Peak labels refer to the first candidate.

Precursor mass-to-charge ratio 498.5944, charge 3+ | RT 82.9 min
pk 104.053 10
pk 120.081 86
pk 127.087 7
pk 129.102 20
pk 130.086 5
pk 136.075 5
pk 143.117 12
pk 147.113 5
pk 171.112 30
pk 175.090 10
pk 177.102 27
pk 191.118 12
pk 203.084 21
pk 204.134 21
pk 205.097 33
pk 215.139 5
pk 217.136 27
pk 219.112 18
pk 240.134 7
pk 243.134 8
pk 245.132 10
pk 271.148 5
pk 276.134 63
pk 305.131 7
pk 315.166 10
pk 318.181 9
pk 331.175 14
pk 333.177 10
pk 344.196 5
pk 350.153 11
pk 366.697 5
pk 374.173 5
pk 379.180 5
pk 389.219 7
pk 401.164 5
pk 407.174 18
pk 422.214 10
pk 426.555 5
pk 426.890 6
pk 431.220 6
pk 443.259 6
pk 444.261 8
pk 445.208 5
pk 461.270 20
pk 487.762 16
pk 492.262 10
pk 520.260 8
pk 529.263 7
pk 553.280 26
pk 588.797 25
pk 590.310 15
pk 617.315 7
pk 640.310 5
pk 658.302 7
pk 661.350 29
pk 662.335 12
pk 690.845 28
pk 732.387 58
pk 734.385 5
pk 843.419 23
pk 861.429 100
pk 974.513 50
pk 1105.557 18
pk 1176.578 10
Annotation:
* 104.05 = immonium M
* 120.08 = immonium F
* 129.10 = y1-H2O
* 130.09 = y1-NH3
* 143.12 = a2
* 147.11 = y1
* 171.11 = b2
* 175.09 = AM-CO internal
* 177.10 = GF-CO internal
* 191.12 = FA-CO internal
* 203.08 = AM internal
* 204.13 = y2
* 205.10 = GF internal
* 215.14 = IE-CO internal
* 217.14 = MI-CO internal
* 219.11 = FA internal
* 243.13 = IE internal
* 245.13 = MI internal
* 276.13 = GFA internal
* 315.17 = y3-H2O
* 318.18 = b3
* 331.18 = y6(2+)
* 333.18 = y3
* 350.15 = FAM internal
* 366.70 = y7(2+)
* 374.17 = MIE internal
* 389.22 = b4
* 401.16 = EAAE internal
* 407.17 = GFAM internal
* 422.21 = y8-H2O(2+)
* 431.22 = y8(2+)
* 443.26 = y4-H2O
* 445.21 = AMIE internal
* 461.27 = y4
* 487.76 = y9(2+)
* 492.26 = a5
* 520.26 = b5
* 553.28 = y10(2+)
* 588.80 = y11(2+)
* 590.31 = y5
* 661.35 = y6
* 662.34 = y12(2+)
* 690.85 = y13(2+)
* 732.39 = y7
* 843.42 = y8-H2O
* 861.43 = y8
* 974.51 = y9
* 1105.56 = y10
Top hit: IGFAMIEAAEKEGK
Confidence: 0.99
PTMs: none
Molecular formula: C66H108N16O21S
Calculated mass: 1492.7596 Da
Precursor mass error: +1.2 ppm
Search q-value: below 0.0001

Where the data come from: In terms of species, the sample is from Bacillus atrophaeus ATCC 9372. The sample: strain: ATCC 9372; material: spores; extract: SDS-PAGE single band, trypsin digest. Protease: trypsin. Run on Q Exactive HF.